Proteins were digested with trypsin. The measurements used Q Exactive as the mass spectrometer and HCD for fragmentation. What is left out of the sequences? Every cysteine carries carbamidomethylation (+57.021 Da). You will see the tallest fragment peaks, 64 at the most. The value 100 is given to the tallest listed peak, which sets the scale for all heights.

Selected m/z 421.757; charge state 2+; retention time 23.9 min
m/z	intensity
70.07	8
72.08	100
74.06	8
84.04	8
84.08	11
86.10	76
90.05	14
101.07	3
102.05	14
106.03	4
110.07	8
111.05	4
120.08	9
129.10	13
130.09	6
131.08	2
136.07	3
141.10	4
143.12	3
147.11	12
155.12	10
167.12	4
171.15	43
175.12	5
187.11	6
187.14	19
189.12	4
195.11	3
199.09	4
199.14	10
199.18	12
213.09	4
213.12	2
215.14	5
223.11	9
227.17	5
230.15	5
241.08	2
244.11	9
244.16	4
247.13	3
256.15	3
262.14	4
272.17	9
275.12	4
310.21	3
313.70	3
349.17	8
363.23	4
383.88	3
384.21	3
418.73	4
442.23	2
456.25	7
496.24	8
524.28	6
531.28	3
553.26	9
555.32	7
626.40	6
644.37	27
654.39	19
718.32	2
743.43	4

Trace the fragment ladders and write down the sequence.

The precursor ion at m/z 421.757 carries charge 2+, so its neutral mass is 841.499 Da.

y ladder from the C-terminus, baseline water + proton = 19.018:
y1 90.05: +71.03 = A
y2 189.12: +99.07 = V
y? 531.28: +342.16 = residues not identified by this step
y? 644.37: +113.09 = L/I
y? 743.43: +99.06 = V
The whole peptide (MH+) lies 99.08 above the last y ion, matching V

Starting from a proton (1.007), the b series reads from the N-terminus:
b2 199.14: +198.13 = maybe V + V
b? 654.39: +455.25 = residues not identified by this step
Step from the final b ion to the whole peptide (MH+ - H2O): 170.11 = a gap that could be A + V, or G + L/I

Result: VVL(342.16 Da)VA, incomplete where a mass is shown. L is written for L/I.

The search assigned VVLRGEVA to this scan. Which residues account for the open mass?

RGE accounts for the 342.16 gap (calc. 342.165).
Peptide mass: 841.502 Da (calculated).

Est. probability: 95%
Fragment matches:
m/z 90.05: y1
m/z 189.12: y2
m/z 531.28: y5
m/z 644.37: y6
m/z 743.43: y7
m/z 199.14: b2
m/z 654.39: b6
m/z 171.15: a2
m/z 626.40: a6
m/z 456.25: internal-LRGE
m/z 72.08: imm. V
m/z 84.04: imm. E-H2O
m/z 86.10: imm. L/I
m/z 102.05: imm. E